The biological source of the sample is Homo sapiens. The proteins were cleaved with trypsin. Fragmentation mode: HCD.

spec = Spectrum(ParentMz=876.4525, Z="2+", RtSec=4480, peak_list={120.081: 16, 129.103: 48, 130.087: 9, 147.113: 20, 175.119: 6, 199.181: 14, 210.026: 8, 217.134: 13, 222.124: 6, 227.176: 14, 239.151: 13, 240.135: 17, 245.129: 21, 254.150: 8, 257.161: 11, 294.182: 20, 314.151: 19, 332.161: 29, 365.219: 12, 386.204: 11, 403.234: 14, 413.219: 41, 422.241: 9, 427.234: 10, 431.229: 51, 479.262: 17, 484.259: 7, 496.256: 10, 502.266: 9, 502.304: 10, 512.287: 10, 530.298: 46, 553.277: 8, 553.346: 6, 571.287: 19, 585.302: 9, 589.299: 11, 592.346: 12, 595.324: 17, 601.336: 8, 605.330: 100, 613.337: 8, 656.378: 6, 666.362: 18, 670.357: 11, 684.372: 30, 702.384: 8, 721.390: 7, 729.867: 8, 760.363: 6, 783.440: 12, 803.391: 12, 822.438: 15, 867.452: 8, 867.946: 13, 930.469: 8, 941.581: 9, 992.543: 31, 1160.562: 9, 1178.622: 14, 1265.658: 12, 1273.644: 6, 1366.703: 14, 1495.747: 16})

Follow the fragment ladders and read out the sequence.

The precursor ion at m/z 876.4525 carries charge 2+, so its neutral mass is 1750.890 Da.

Series: y; read from: C-terminus; start: water plus a proton (19.018):
y1 147.113: +128.095 = K
y2 294.182: +147.069 = F
y3 365.219: +71.037 = A
y4 479.262: +114.043 = N
y5 592.346: +113.084 = L/I
y6 721.390: +129.044 = E
y7 822.438: +101.048 = T
y9 992.543: +170.105 = possibly A + V, or G + L/I
y10 1178.622: +186.079 = W
y11 1265.658: +87.036 = S
y12 1366.703: +101.045 = T
y13 1495.747: +129.044 = E
From the last y ion up to MH+: 256.15 = possibly K + Q

With a proton (1.007) as the starting point, the b ladder from the N-terminus reads:
b2 257.161: +256.154 = possibly K + Q
b3 386.204: +129.043 = E
b 760.363: +374.159 = residues left unassigned
b 930.469: +170.106 = possibly A + V, or G + L/I
b 1160.562: +230.093 = possibly E + T, or M + V
b 1273.644: +113.082 = L/I

These steps get as far as [gap 256.154]ETSW[gap 170.106]TELNAFK, leaving the gaps open. L is written for L/I.

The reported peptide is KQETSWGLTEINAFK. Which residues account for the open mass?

KQ weighs 256.154, for the gap of 256.154.
GL weighs 170.106, for the gap of 170.106.
The peptide's calculated mass is 1750.889 Da.

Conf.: very strong
Identified fragments: 120.081 [immonium F], 129.103 [y1-H2O], 130.087 [y1-NH3], 147.113 [y1], 239.151 [b2-H2O], 240.135 [b2-NH3], 257.161 [b2], 294.182 [y2], 365.219 [y3], 386.204 [b3], 479.262 [y4], 592.346 [y5], 721.390 [y6], 729.867 [b13^2], 760.363 [b6], 822.438 [y7], 867.452 [parent-H2O^2], 867.946 [parent-NH3^2], 930.469 [b8], 992.543 [y9], 1160.562 [b10], 1178.622 [y10], 1265.658 [y11], 1273.644 [b11], 1366.703 [y12], 1495.747 [y13]